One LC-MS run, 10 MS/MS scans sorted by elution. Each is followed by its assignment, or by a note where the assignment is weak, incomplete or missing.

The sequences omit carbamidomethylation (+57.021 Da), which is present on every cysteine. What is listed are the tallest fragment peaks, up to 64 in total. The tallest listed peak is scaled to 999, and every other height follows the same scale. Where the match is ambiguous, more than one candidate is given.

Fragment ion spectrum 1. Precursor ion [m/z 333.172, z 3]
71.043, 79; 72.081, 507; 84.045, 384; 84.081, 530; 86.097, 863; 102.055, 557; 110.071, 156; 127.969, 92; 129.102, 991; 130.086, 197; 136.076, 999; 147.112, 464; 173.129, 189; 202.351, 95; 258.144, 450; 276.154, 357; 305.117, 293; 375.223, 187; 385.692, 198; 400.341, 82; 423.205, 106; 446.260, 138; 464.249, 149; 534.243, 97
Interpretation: KMYEAVEK
Assignment confidence: fairly high
Calculated monoisotopic mass: 996.4950 Da
Source protein: Uncharacterized protein (PSYICH_LOCUS2493, A0A9P0CHA6)
Labelled peaks:
71.043, 79 "?"; 72.081, 507 "imm(V)"; 84.045, 384 "imm(E-H2O)"; 84.081, 530 "imm(K-NH3)"; 86.097, 863 "?"; 102.055, 557 "imm(E)"; 110.071, 156 "?"; 127.969, 92 "?"; 129.102, 991 "y1-H2O"; 130.086, 197 "y1-NH3"; 136.076, 999 "imm(Y)"; 147.112, 464 "y1"; 173.129, 189 "?"; 202.351, 95 "?"; 258.144, 450 "y2-H2O"; 276.154, 357 "y2"; 305.117, 293 "?"; 375.223, 187 "y3"; 385.692, 198 "?"; 400.341, 82 "?"; 423.205, 106 "b3"; 446.260, 138 "y4"; 464.249, 149 "?"; 534.243, 97 "b4-H2O"

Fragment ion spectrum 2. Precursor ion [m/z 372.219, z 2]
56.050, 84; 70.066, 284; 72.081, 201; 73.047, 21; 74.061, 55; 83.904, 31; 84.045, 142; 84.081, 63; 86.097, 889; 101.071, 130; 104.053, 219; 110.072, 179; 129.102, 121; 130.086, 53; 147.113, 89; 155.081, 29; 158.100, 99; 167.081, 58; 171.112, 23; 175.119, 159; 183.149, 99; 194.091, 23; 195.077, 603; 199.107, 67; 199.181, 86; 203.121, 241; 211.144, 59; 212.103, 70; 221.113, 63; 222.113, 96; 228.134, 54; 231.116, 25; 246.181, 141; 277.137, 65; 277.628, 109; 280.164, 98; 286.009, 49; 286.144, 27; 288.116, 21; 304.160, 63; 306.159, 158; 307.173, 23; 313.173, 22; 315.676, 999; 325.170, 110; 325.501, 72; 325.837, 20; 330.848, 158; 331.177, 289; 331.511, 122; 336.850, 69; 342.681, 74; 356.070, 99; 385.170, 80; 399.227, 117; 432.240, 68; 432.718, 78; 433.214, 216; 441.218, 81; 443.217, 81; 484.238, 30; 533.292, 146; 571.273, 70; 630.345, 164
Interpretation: LPTGEVK
Assignment confidence: medium
Labelled peaks:
56.050, 84 "?"; 70.066, 284 "imm(P)"; 72.081, 201 "imm(V)"; 73.047, 21 "?"; 74.061, 55 "imm(T)"; 83.904, 31 "?"; 84.045, 142 "imm(E-H2O)"; 84.081, 63 "imm(K-NH3)"; 86.097, 889 "imm(L/I)"; 101.071, 130 "?"; 104.053, 219 "?"; 110.072, 179 "?"; 129.102, 121 "y1-H2O"; 130.086, 53 "y1-NH3"; 147.113, 89 "y1"; 155.081, 29 "?"; 158.100, 99 "?"; 167.081, 58 "?"; 171.112, 23 "?"; 175.119, 159 "?"; 183.149, 99 "a2"; 194.091, 23 "?"; 195.077, 603 "?"; 199.107, 67 "?"; 199.181, 86 "?"; 203.121, 241 "?"; 211.144, 59 "b2"; 212.103, 70 "?"; 221.113, 63 "?"; 222.113, 96 "?"; 228.134, 54 "?"; 231.116, 25 "?"; 246.181, 141 "y2"; 277.137, 65 "?"; 277.628, 109 "?"; 280.164, 98 "?"; 286.009, 49 "?"; 286.144, 27 "?"; 288.116, 21 "int(TGE)"; 304.160, 63 "?"; 306.159, 158 "?"; 307.173, 23 "?"; 313.173, 22 "?"; 315.676, 999 "y6(2+)"; 325.170, 110 "?"; 325.501, 72 "?"; 325.837, 20 "?"; 330.848, 158 "?"; 331.177, 289 "?"; 331.511, 122 "?"; 336.850, 69 "?"; 342.681, 74 "?"; 356.070, 99 "?"; 385.170, 80 "int(PTGE)"; 399.227, 117 "?"; 432.240, 68 "y4"; 432.718, 78 "?"; 433.214, 216 "?"; 441.218, 81 "?"; 443.217, 81 "?"; 484.238, 30 "int(PTGEV)"; 533.292, 146 "y5"; 571.273, 70 "?"; 630.345, 164 "y6"

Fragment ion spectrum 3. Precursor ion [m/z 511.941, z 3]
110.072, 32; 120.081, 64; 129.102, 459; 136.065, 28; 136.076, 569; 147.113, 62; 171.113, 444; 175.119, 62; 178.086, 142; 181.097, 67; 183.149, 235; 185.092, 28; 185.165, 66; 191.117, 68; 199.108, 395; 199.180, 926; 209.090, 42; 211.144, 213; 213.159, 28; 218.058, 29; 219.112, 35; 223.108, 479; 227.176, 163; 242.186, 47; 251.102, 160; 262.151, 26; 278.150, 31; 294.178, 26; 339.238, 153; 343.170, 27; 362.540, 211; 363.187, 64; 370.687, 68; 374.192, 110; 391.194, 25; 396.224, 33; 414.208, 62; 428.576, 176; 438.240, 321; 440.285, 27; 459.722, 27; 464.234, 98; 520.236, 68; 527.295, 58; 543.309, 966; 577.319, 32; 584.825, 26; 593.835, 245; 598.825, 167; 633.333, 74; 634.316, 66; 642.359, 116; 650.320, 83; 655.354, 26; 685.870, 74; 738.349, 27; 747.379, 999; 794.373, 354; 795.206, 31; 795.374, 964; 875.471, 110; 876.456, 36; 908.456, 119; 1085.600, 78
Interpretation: no peptide assigned

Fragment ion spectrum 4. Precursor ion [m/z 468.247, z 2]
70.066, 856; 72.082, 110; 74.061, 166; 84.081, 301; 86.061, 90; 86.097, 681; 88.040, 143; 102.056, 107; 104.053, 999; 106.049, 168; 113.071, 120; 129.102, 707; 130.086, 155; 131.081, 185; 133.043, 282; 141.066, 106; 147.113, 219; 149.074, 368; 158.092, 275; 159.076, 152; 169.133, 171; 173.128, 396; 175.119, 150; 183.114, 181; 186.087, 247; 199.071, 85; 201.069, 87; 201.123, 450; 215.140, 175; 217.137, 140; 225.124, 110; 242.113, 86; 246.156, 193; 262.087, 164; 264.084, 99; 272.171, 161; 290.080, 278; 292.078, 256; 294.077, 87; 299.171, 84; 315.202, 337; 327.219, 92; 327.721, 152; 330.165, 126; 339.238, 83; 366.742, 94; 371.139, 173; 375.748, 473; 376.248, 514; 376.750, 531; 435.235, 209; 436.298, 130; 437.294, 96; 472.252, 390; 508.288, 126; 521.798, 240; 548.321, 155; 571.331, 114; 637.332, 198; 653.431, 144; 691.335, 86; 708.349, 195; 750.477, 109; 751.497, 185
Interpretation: LNAEM[Oxidation]TLK
Assignment confidence: low
Labelled peaks:
70.066, 856 "?"; 72.082, 110 "?"; 74.061, 166 "imm(T)"; 84.081, 301 "imm(K-NH3)"; 86.061, 90 "?"; 86.097, 681 "imm(L/I)"; 88.040, 143 "?"; 102.056, 107 "imm(E)"; 104.053, 999 "imm(M)"; 106.049, 168 "?"; 113.071, 120 "?"; 129.102, 707 "y1-H2O"; 130.086, 155 "y1-NH3"; 131.081, 185 "?"; 133.043, 282 "?"; 141.066, 106 "?"; 147.113, 219 "y1"; 149.074, 368 "?"; 158.092, 275 "?"; 159.076, 152 "?"; 169.133, 171 "?"; 173.128, 396 "?"; 175.119, 150 "?"; 183.114, 181 "?"; 186.087, 247 "?"; 199.071, 85 "?"; 201.069, 87 "?"; 201.123, 450 "?"; 215.140, 175 "?"; 217.137, 140 "?"; 225.124, 110 "?"; 242.113, 86 "?"; 246.156, 193 "?"; 262.087, 164 "?"; 264.084, 99 "?"; 272.171, 161 "?"; 290.080, 278 "?"; 292.078, 256 "?"; 294.077, 87 "?"; 299.171, 84 "b3"; 315.202, 337 "?"; 327.219, 92 "?"; 327.721, 152 "?"; 330.165, 126 "?"; 339.238, 83 "?"; 366.742, 94 "?"; 371.139, 173 "?"; 375.748, 473 "?"; 376.248, 514 "?"; 376.750, 531 "?"; 435.235, 209 "?"; 436.298, 130 "?"; 437.294, 96 "?"; 472.252, 390 "?"; 508.288, 126 "y4"; 521.798, 240 "?"; 548.321, 155 "?"; 571.331, 114 "?"; 637.332, 198 "y5"; 653.431, 144 "?"; 691.335, 86 "y6-NH3"; 708.349, 195 "y6"; 750.477, 109 "?"; 751.497, 185 "?"

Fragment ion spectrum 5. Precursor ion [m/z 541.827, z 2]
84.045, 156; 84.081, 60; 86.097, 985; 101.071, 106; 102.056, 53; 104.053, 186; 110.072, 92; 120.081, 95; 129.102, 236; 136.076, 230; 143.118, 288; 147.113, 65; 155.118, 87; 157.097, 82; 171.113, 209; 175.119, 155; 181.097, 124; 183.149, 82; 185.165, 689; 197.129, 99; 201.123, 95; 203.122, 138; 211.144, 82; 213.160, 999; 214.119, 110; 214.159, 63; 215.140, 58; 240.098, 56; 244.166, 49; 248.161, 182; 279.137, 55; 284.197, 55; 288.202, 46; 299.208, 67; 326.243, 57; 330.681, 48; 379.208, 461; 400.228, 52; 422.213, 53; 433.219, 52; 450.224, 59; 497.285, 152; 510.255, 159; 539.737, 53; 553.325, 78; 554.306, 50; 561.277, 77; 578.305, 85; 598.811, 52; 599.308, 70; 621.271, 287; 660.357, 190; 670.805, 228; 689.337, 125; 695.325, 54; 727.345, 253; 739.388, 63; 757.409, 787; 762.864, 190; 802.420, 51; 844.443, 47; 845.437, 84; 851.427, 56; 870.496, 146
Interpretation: VIIPPISDTK
Assignment confidence: fairly high
Calculated monoisotopic mass: 1081.6383 Da
Source protein: Integral membrane protein 2 (PSYICH_LOCUS13968, A0A9P0D4M8)
Labelled peaks:
84.045, 156 "?"; 84.081, 60 "imm(K-NH3)"; 86.097, 985 "imm(L/I)"; 101.071, 106 "?"; 102.056, 53 "?"; 104.053, 186 "?"; 110.072, 92 "?"; 120.081, 95 "?"; 129.102, 236 "y1-H2O"; 136.076, 230 "?"; 143.118, 288 "?"; 147.113, 65 "y1"; 155.118, 87 "?"; 157.097, 82 "?"; 171.113, 209 "?"; 175.119, 155 "?"; 181.097, 124 "?"; 183.149, 82 "int(IP-CO)"; 185.165, 689 "a2"; 197.129, 99 "?"; 201.123, 95 "int(IS)"; 203.122, 138 "?"; 211.144, 82 "int(IP)"; 213.160, 999 "b2"; 214.119, 110 "?"; 214.159, 63 "?"; 215.140, 58 "?"; 240.098, 56 "?"; 244.166, 49 "?"; 248.161, 182 "y2"; 279.137, 55 "?"; 284.197, 55 "?"; 288.202, 46 "?"; 299.208, 67 "?"; 326.243, 57 "b3"; 330.681, 48 "y6(2+)"; 379.208, 461 "y7(2+)"; 400.228, 52 "?"; 422.213, 53 "?"; 433.219, 52 "?"; 450.224, 59 "y4"; 497.285, 152 "?"; 510.255, 159 "int(PPISD)"; 539.737, 53 "?"; 553.325, 78 "?"; 554.306, 50 "?"; 561.277, 77 "?"; 578.305, 85 "?"; 598.811, 52 "?"; 599.308, 70 "?"; 621.271, 287 "?"; 660.357, 190 "y6"; 670.805, 228 "?"; 689.337, 125 "?"; 695.325, 54 "?"; 727.345, 253 "?"; 739.388, 63 "?"; 757.409, 787 "y7"; 762.864, 190 "?"; 802.420, 51 "?"; 844.443, 47 "?"; 845.437, 84 "?"; 851.427, 56 "?"; 870.496, 146 "y8"

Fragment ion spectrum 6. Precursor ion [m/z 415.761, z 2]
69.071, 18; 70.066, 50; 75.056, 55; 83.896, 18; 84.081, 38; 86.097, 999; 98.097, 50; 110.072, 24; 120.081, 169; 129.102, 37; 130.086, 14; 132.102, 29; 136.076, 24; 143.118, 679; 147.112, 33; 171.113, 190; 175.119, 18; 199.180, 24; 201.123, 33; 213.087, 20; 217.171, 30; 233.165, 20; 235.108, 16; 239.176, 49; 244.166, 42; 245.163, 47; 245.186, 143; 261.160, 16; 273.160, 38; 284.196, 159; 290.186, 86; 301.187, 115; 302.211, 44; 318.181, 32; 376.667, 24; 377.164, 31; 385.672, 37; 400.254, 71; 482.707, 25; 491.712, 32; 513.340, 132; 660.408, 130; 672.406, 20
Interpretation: no reliable match

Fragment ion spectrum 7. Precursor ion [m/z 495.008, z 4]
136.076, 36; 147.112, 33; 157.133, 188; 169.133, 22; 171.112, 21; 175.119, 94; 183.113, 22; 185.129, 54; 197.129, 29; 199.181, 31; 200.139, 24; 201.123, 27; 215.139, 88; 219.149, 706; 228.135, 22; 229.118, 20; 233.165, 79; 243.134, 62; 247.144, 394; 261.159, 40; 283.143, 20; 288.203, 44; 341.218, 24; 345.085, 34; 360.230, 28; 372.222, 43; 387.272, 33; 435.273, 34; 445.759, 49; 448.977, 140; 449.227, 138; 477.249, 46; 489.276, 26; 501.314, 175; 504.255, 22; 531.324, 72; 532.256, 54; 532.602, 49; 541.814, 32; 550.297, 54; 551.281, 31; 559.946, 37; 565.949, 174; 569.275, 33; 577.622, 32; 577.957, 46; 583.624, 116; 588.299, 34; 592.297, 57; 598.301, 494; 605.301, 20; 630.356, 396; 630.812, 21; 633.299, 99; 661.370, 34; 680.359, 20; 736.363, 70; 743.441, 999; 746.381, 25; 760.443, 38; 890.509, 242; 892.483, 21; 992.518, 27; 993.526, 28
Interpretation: unknown
Several fragments fit a peptide of similar m/z: VFLENVIR (2+), giving y1 175.119, b2 247.144, y2 288.203, b3 360.230, y3 387.272, y4 501.314, y5 630.356, y6 743.441, y7 890.509

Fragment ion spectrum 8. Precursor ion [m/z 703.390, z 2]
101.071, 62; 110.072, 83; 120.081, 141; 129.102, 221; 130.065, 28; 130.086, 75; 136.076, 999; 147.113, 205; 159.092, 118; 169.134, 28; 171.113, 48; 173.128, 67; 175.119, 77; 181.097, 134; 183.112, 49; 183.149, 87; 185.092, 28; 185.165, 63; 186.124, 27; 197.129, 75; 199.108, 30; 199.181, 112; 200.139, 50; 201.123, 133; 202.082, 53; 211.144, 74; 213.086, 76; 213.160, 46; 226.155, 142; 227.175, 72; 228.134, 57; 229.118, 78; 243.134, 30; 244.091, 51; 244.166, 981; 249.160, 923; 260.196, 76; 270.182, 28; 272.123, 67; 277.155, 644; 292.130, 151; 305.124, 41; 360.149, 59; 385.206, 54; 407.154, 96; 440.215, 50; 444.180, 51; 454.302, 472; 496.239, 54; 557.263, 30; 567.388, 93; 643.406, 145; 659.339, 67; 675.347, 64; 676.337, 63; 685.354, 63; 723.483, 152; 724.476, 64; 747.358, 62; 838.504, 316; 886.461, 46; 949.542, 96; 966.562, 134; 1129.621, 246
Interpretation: none found

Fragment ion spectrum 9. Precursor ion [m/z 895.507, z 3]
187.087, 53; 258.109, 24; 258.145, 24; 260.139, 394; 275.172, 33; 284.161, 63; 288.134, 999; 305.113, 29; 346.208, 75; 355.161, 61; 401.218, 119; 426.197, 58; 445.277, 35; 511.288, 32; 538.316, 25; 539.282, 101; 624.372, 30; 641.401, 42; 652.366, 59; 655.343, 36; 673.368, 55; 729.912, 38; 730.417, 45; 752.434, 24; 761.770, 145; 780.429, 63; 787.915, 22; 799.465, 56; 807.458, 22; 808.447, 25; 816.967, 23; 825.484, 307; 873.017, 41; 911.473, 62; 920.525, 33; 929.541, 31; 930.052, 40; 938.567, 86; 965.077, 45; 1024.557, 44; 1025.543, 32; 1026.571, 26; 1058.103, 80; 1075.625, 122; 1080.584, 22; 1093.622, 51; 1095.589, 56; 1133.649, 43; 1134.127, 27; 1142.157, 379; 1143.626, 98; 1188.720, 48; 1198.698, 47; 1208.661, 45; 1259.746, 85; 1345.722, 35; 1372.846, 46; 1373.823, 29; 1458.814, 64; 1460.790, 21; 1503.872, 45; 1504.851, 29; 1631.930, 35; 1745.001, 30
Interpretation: none found
Several fragments fit a peptide of similar m/z: TWLPAGEALLQMIAIHLPSPVVAQK (3+), giving y2 275.172, b2 288.134, y3 346.208, b3 401.218, y4 445.277, y6 641.401, y8 825.484, y9 938.567, y10 1075.625, y12 1259.746, y14 1503.872, y15 1631.930

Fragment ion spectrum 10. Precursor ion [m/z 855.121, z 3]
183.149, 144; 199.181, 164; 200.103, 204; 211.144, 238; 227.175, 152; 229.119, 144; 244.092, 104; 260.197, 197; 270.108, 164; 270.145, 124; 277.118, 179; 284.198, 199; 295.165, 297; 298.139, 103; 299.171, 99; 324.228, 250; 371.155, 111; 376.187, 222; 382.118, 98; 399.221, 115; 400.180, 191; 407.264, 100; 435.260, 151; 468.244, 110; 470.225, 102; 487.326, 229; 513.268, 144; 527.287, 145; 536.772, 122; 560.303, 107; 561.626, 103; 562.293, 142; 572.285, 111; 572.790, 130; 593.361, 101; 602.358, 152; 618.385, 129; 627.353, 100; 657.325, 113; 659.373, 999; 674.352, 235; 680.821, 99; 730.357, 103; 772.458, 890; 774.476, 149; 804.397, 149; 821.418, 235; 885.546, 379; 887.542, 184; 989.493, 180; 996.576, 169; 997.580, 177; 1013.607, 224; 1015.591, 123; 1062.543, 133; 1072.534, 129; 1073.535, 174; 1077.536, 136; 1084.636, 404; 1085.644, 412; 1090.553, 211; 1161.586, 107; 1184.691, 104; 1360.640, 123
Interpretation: no confident match

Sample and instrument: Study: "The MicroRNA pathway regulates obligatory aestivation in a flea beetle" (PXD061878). Species of origin: Psylliodes chrysocephalus. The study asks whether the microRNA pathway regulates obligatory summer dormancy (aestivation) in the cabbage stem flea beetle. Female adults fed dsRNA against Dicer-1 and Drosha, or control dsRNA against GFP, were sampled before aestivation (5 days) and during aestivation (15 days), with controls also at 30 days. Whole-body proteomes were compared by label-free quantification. Conditions of this sample: material: whole body, adult females (pool of 4). The protein sample was treated with trypsin for digestion. MS instrument: Q Exactive | fragmentation: HCD.